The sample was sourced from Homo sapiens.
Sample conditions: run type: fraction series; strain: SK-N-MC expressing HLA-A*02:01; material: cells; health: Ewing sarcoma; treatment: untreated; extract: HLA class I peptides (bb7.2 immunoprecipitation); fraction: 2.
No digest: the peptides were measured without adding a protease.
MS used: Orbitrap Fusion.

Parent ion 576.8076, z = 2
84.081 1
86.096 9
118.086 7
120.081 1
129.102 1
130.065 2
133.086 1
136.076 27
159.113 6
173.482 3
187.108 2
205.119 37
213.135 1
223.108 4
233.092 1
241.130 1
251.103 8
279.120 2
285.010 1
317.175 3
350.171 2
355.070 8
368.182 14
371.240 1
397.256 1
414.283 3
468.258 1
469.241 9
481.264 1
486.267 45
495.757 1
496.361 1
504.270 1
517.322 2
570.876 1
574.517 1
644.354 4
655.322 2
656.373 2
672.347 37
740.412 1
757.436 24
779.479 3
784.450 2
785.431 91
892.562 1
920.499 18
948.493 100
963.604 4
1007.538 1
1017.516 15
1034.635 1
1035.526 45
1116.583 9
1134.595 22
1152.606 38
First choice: RTLDWIYSV, probability 99%
Mods: none
Molecular formula: C54H81N13O15
Precursor mass error: +2.7 ppm
Matched intensity: 86%
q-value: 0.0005
Source protein: Small integral membrane protein 27 (SMIM27, A0A1B0GUW7)
Taxon: Homo sapiens
Observed mass: 1151.601 Da
Annotated peaks: [(86.096, "imm(L/I)"), (118.086, "y1"), (136.076, "imm(Y)"), (187.108, "y2-H2O"), (205.119, "y2"), (223.108, "internal YS-CO"), (233.092, "internal YS-H2O"), (241.130, "b2-NH3"), (251.103, "internal YS"), (350.171, "y3-H2O"), (368.182, "y3"), (371.240, "b3"), (468.258, "b4-H2O"), (469.241, "b4-NH3"), (481.264, "y4"), (486.267, "b4"), (644.354, "a5"), (655.322, "b5-NH3"), (672.347, "b5"), (757.436, "a6"), (785.431, "b6"), (920.499, "a7"), (948.493, "b7"), (1007.538, "a8"), (1017.516, "b8-H2O"), (1035.526, "b8"), (1152.606, "parent")]